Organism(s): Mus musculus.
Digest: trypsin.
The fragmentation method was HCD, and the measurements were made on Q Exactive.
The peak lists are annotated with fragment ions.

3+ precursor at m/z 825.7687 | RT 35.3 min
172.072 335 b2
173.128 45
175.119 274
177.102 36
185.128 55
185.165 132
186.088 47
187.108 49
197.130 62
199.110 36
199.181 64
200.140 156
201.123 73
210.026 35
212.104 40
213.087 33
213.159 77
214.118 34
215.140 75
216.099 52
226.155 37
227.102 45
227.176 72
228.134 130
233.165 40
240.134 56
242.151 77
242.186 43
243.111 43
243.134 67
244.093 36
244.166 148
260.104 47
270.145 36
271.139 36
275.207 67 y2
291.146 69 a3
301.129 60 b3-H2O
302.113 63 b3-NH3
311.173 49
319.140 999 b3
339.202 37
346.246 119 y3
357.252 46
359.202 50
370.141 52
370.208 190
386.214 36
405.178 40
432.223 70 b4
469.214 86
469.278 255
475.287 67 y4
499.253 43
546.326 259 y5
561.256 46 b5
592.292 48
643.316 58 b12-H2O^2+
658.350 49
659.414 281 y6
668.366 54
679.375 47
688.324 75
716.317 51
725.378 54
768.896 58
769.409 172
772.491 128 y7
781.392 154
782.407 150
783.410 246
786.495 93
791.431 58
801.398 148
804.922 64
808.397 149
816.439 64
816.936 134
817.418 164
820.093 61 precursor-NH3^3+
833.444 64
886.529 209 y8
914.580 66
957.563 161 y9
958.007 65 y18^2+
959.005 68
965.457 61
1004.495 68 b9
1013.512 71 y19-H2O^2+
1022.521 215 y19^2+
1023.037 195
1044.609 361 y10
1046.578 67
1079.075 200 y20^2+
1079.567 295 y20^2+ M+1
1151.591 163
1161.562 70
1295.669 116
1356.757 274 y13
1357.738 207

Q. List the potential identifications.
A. NGFIQ(+0.98)SLKDDPSQSANLLAEAKK
Estimated confidence: 85%
Alternative assignments: NGFIQSLKDDPSQ(+0.98)SANLLAEAKK, probability 10%
Positional isomers that this scan does not fully resolve.

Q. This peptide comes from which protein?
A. Immunoglobulin G-binding protein A (spa, P38507, Staphylococcus aureus), residues 181 to 203.